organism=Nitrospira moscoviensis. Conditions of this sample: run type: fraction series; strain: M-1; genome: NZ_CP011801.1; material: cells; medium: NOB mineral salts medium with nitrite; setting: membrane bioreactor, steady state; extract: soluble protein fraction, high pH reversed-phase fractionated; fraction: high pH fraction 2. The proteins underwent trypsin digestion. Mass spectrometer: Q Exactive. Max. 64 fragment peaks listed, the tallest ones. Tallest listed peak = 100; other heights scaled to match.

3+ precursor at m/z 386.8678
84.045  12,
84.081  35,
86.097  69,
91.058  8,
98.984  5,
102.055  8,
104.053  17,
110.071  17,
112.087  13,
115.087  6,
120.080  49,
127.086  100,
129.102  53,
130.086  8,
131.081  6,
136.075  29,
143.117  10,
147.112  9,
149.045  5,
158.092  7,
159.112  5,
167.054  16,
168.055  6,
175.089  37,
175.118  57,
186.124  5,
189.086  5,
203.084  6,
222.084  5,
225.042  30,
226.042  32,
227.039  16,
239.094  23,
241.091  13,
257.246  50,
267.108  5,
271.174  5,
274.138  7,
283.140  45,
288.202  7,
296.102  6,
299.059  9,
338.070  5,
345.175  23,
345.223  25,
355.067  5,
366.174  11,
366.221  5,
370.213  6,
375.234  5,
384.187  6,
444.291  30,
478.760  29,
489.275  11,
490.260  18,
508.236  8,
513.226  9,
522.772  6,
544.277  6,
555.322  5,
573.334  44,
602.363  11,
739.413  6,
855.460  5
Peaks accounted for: y1+ (175.118); y2+ (288.202); y3+ (345.223); y4+ (444.291); y5+ (573.334); y8+ (855.460); y9++ (478.760); y10++ (544.277); b2+ (203.084); y1-NH3+ (158.092); y2-NH3+ (271.174); y5-H2O+ (555.322); a2+ (175.089); N[Ammonia-loss]GK internal (283.140); TN[Ammonia-loss]GK internal (384.187); imm. E-H2O (84.045); imm. K-NH3 (84.081); imm. L/I (86.097); imm. E (102.055); imm. M (104.053); imm. R-NH3 (112.087)
Candidate: AMTN[Ammonia-loss]GKEVGLR 0.70; or another sequence or form 0.30
Precursor neutral mass: 1157.582 Da